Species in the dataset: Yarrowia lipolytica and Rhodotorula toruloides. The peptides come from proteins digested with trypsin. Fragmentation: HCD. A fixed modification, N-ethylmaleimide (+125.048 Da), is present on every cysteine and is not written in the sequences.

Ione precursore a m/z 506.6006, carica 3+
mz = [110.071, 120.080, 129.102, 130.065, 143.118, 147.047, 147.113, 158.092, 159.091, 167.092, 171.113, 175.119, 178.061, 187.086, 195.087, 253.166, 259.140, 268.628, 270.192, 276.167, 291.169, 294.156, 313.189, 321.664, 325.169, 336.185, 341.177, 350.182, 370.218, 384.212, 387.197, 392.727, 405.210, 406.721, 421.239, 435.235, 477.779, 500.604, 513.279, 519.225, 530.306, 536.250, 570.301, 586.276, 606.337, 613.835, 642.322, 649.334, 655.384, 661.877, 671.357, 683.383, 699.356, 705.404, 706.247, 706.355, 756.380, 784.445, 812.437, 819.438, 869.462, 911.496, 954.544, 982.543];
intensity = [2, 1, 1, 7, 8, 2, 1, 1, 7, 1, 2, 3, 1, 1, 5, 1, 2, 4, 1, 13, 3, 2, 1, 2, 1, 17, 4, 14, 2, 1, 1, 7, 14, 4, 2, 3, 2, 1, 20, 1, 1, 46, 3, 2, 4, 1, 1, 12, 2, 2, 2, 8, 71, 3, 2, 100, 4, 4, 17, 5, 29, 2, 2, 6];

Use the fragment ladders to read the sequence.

A precursor at m/z 506.6006 with charge 3+ means a neutral mass of 1516.780 Da.

Reading from the C-terminal end, the y series starts at water plus a proton (19.018):
y1 175.119: +156.101 = R
y2 276.167: +101.048 = T
y3 405.210: +129.043 = E
y4 536.250: +131.040 = M
y5 649.334: +113.084 = L/I
y6 706.355: +57.021 = G
y7 819.438: +113.083 = L/I
From the last y ion to the whole peptide (MH+): 698.35 = residues not identified by this step

Stepping through the b ions from the N-terminus, beginning from a proton (1.007):
b2 270.192: +269.185 = a gap that fits L/I + R (order open)
b4 513.279: +243.087 = a gap that fits D + Q, or E + N, or G + W (order open)
b5 699.356: +186.077 = W
b6 812.437: +113.081 = L/I
b7 869.462: +57.025 = G
b8 982.543: +113.081 = L/I

What the steps support is <gap 269.185><gap 243.087>WLGLMETR; they leave the rest open. L is written for L/I.

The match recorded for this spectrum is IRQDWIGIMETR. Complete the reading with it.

The gap of 269.185 is IR, calculated 269.185.
The gap of 243.087 is QD, calculated 243.086.
Peptide mass: 1516.782 Da (calculated).

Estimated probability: 0.99
Peak assignments: 706.355 (y6+), 699.356 (b5+), 536.250 (y4+), 869.462 (b7+), 513.279 (b4+), 812.437 (b6+), 350.182 (b5++), 405.210 (y3+), 276.167 (y2+), 649.334 (y5+), 143.118 (internal IG-CO), 159.091 (W immonium), 982.543 (b8+), 819.438 (y7+), 341.177 (b5-H2O++), 784.445 (a6+), 406.721 (b6++), 268.628 (y4++), 435.235 (b7++), 175.119 (y1+), 171.113 (internal IG), 671.357 (a5+), 586.276 (internal RQDW), 259.140 (y2-NH3+), 325.169 (y5++), 270.192 (b2+), 519.225 (y4-NH3+), 158.092 (y1-NH3+), 253.166 (b2-NH3+), 387.197 (y3-H2O+)
Probable second peptide in the scan: GHVNVVVIGHVDSGK/3 at m/z 506.28, with 147.113 (y1+), 195.087 (b2+), 294.156 (b3+), 606.337 (b6+), 642.322 (y6+), 705.404 (b7+), 911.496 (y9+)